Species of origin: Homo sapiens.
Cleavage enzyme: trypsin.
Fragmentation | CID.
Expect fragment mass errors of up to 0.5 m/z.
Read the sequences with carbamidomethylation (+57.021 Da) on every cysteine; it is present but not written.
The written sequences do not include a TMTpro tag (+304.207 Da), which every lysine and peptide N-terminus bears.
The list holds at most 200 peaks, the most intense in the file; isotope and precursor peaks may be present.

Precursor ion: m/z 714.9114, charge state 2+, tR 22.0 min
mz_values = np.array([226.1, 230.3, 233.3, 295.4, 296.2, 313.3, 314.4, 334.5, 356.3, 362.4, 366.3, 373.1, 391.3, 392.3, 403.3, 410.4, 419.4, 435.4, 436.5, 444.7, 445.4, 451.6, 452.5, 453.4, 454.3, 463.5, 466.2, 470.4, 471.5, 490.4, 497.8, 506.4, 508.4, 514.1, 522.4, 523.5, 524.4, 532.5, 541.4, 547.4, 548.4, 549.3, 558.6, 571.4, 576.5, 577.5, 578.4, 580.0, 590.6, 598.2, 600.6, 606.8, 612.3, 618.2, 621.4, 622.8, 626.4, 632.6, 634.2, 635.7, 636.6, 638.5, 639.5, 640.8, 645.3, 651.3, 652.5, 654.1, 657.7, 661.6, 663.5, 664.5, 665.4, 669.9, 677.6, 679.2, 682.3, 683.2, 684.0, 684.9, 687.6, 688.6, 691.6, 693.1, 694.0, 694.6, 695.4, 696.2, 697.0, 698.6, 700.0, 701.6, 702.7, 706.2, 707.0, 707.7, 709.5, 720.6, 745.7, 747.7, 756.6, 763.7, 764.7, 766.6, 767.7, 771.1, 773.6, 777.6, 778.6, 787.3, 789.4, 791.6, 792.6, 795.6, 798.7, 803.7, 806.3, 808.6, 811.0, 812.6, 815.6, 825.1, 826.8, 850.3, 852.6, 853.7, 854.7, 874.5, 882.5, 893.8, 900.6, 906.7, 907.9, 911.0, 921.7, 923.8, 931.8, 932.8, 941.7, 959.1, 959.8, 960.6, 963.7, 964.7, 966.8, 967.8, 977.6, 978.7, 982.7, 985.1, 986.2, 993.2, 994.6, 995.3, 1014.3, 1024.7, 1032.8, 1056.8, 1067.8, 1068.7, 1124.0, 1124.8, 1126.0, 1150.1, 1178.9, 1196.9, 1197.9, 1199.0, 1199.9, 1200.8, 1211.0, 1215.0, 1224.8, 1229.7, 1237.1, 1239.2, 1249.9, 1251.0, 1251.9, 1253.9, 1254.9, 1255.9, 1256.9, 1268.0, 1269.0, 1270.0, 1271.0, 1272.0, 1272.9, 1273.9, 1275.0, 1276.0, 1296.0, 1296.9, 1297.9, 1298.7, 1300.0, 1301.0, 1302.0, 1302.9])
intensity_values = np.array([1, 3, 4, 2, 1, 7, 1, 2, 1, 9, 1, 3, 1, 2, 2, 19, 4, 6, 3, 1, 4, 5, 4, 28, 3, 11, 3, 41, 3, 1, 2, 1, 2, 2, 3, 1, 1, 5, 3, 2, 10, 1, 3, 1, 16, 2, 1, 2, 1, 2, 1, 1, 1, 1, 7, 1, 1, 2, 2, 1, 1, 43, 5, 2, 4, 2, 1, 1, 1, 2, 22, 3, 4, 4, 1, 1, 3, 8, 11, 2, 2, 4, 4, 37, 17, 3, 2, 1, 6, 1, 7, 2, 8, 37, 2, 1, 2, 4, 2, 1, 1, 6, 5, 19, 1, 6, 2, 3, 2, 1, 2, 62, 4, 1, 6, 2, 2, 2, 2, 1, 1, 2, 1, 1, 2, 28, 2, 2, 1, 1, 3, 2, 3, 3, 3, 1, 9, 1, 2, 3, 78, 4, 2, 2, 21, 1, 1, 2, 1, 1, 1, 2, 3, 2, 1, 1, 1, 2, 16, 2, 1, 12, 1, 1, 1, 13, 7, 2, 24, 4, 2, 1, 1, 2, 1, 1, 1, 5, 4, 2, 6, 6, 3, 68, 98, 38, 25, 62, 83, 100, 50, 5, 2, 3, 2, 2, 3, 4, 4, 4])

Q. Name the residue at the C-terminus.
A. Arginine, R.

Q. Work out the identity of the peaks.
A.
* 362.4 = b1
* 435.4 = a2
* 445.4 = b2-H2O
* 453.4 = y4-NH3
* 454.3 = y4-NH3 13C
* 463.5 = b2
* 470.4 = y4
* 471.5 = y4 13C
* 541.4 = y5
* 548.4 = a3
* 576.5 = b3
* 577.5 = b3 13C
* 638.5 = y6
* 639.5 = y6 13C
* 663.5 = b4
* 664.5 = b4 13C
* 691.6 = y7-H2O
* 706.2 = prec-H2O++
* 720.6 = b5
* 766.6 = y8
* 767.7 = y8 13C
* 791.6 = b6
* 792.6 = b6 13C
* 853.7 = y9
* 854.7 = y9 13C
* 959.8 = b8
* 960.6 = b8 13C
* 966.8 = y10
* 967.8 = y10 13C
* 1067.8 = y11
* 1068.7 = y11 13C
* 1254.9 = b11
* 1255.9 = b11 13C

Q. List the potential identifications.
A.
* GTLSGAPAPPTR (prob. 99%)

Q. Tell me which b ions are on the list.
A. b1, b2, b3, b4, b5, b6, b8 and b11.